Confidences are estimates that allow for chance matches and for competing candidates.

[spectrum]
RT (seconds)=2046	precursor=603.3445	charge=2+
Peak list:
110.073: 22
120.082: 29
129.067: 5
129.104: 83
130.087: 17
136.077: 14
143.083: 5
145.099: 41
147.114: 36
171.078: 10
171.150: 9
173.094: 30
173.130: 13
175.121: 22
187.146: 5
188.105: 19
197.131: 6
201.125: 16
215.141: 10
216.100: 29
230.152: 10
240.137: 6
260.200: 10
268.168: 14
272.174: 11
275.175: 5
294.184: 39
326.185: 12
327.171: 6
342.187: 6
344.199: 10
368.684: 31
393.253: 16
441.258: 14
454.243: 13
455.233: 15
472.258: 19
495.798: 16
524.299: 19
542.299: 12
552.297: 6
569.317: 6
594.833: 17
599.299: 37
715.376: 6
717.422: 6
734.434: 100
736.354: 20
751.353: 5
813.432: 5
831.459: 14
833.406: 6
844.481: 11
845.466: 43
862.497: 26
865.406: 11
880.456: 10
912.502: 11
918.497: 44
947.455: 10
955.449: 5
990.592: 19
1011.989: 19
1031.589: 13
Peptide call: NTKQPIMVFK (firm, 99%)
Precursor error: +8.8 ppm
Bonds covered: 7 of 9
Organism: Homo sapiens
Observed mass: 1204.674 Da
Residues the ladder does not order: N1-T2, P5-I6
Assignments: 734.434 [y6]; 129.104 [y1-H2O]; 845.466 [y7-NH3]; 294.184 [y2]; 147.114 [y1]; 120.082 [imm(F)]; 216.100 [b2]; 862.497 [y7]; 524.299 [y4]; 188.105 [a2]; 990.592 [y8]; 472.258 [b4]; 130.087 [y1-NH3]; 594.833 [p-NH3++]; 495.798 [y8++]; 393.253 [y3]; 455.233 [b4-NH3]; 441.258 [internal PIMV]; 454.243 [b4-H2O]; 326.185 [b3-H2O]; 912.502 [b8]; 344.199 [b3]; 230.152 [internal TK]; 342.187 [internal PIM]; 327.171 [b3-NH3]; 813.432 [b7]

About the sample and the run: Origin (species): Homo sapiens. Digestion enzyme: trypsin. Note that fragmentation was by HCD.